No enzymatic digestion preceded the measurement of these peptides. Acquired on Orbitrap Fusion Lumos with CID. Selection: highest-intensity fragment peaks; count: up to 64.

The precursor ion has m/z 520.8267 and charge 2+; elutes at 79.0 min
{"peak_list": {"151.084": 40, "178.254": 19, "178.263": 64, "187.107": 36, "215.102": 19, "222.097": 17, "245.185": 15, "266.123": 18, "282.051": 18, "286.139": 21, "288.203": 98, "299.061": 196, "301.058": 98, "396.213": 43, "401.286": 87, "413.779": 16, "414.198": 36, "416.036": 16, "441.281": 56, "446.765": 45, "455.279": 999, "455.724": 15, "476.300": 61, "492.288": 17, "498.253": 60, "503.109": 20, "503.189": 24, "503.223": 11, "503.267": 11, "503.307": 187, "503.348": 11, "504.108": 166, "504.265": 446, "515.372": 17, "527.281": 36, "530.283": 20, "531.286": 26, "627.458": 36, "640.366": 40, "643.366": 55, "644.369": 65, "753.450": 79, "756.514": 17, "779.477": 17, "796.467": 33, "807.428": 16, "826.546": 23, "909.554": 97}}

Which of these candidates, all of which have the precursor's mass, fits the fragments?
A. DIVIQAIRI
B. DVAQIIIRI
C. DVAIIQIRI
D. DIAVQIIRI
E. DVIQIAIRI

Option B.

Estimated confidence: 99%
Identified fragments: 288.203 y2, 401.286 y3, 627.458 y5, 826.546 y7, 413.779 y7^2+, 215.102 b2, 286.139 b3, 414.198 b4, 527.281 b5, 640.366 b6, 753.450 b7, 909.554 b8, 455.279 b8^2+, 446.765 b8-NH3^2+, 187.107 a2